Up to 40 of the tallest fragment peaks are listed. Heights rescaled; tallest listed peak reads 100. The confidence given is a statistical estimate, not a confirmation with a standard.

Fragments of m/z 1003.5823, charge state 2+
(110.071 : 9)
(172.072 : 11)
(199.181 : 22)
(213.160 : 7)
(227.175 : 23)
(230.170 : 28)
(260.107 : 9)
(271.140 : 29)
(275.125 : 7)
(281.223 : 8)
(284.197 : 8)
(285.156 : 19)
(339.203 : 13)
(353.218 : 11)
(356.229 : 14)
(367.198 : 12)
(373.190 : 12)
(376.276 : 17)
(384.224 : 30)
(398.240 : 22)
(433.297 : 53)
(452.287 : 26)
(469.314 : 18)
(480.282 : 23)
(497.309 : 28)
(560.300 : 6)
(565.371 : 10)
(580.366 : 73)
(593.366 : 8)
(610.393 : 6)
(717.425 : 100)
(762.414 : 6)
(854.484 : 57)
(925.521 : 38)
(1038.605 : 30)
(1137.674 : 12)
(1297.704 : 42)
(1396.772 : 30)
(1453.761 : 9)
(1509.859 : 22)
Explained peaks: 717.425 -> y4+, 580.366 -> y3+, 854.484 -> y5+, 433.297 -> y2+, 1297.704 -> y9+, 925.521 -> y6+, 384.224 -> LGNV internal, 1038.605 -> y7+, 1396.772 -> y10+, 271.140 -> GNV internal, 230.170 -> tag ion, 497.309 -> b5+, 227.175 -> b2+, 480.282 -> b5-NH3+, 1509.859 -> y11+, 199.181 -> a2+, 398.240 -> b4+, 285.156 -> LGN internal, 469.314 -> a5+, 376.276 -> y1+, 1137.674 -> y8+, 373.190 -> LVC[Carbamidomethyl] internal, 172.072 -> GN internal, 260.107 -> VC[Carbamidomethyl] internal, 110.071 -> imm(H), 284.197 -> b3+, 593.366 -> b6-NH3+, 213.160 -> VL internal, 275.125 -> HH internal, 610.393 -> b6+
Peptide: LLGNVLVC[Carbamidomethyl]VLAHHFGK[TMT6plex]
Probability: 99%
Modified residues: carbamidomethylation on C8 and a TMT 6/10/11-plex tag on K16
Chemical formula: C90[13C]4H153N24[15N]O21S
Calculated monoisotopic mass: 2005.1498 Da
Error: +0.1 ppm
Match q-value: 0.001
Protein match: Hemoglobin subunit beta (HBB, P68871)
Organism: Homo sapiens
Observed mass: 2005.150 Da

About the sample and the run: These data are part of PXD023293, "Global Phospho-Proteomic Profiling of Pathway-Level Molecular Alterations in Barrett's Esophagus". Species sampled: Homo sapiens. The sample: material: esophageal biopsy; multiplexed: Barrett's esophagus, paired adjacent normal and non-Barrett's control biopsies. enzyme=trypsin. Tandem mass spectra were obtained on Q Exactive HF-X. The software merged each recognised isotope cluster into one peak at charge 1.